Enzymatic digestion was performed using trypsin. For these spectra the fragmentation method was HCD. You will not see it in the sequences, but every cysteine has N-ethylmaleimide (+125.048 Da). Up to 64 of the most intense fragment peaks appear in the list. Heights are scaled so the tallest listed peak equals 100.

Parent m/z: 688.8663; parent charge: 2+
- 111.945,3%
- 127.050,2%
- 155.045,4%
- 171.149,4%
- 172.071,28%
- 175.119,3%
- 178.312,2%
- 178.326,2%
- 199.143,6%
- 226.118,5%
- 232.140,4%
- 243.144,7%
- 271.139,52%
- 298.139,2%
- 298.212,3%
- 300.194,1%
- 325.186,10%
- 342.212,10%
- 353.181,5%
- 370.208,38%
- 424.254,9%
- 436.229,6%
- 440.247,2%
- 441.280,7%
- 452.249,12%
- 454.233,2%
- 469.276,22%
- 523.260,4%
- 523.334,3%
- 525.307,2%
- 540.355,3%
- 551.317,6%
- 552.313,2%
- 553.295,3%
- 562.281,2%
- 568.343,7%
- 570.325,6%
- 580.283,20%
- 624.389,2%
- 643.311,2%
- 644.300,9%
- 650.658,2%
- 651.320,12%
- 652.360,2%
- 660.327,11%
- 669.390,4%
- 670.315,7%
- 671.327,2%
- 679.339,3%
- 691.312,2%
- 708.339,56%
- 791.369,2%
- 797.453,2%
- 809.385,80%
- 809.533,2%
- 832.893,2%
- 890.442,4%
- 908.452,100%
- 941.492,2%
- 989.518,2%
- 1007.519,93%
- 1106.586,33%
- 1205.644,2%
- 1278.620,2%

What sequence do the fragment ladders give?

Taking the precursor at m/z 688.8663 with its charge of 2+, we get a neutral mass of 1375.718 Da.

y-ion ladder, read starting at the C-terminus, from H2O plus a proton (19.018):
y1 175.119: +156.101 = R
y2 232.140: +57.021 = G
y4 436.229: +204.089 = maybe F + G; order not shown
y5 523.260: +87.031 = S
y6 580.283: +57.023 = G
y7 651.320: +71.037 = A
y8 708.339: +57.019 = G
y9 809.385: +101.046 = T
y10 908.452: +99.067 = V
y11 1007.519: +99.067 = V
y12 1106.586: +99.067 = V
y13 1205.644: +99.058 = V
Subtract the last y ion from the whole peptide (MH+): 171.08 = maybe G + N; order not shown

b ladder as read from the N-terminus, with a proton (1.007) as the base:
b2 172.071: +171.064 = maybe G + N; order not shown
b3 271.139: +99.068 = V
b4 370.208: +99.069 = V
b5 469.276: +99.068 = V
b6 568.343: +99.067 = V
b7 669.390: +101.047 = T
b ion 797.453: +128.063 = maybe Q, or A + G; order not shown
b ion 941.492: +144.039 = maybe G + S; order not shown

These steps get as far as {171.064}VVVVTGAGS{204.089}GR, leaving the gaps open.

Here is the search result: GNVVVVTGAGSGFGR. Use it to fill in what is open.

171.064 Da is GN, whose residues add up to 171.064.
204.089 Da is GF, whose residues add up to 204.090.
Its calculated mass is 1375.721 Da, and the precursor gives 1375.718.

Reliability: 99%
Fragment ions: b2-NH3 = 155.045; int. VV-CO = 171.149; b2 = 172.071; y1 = 175.119; int. VV = 199.143; y2 = 232.140; a3 = 243.144; b3 = 271.139; int. VVV = 298.212; a4 = 342.212; b4-NH3 = 353.181; b4 = 370.208; y4 = 436.229; a5 = 441.280; b5-NH3 = 452.249; b5 = 469.276; y5 = 523.260; b6-NH3 = 551.317; b6 = 568.343; y6 = 580.283; y7 = 651.320; b7-NH3 = 652.360; b7 = 669.390; y8-NH3 = 691.312; y8 = 708.339; y9-H2O = 791.369; b9 = 797.453; y9 = 809.385; y10-H2O = 890.442; y10 = 908.452; b11 = 941.492; y11-H2O = 989.518; y11 = 1007.519; y12 = 1106.586; y13 = 1205.644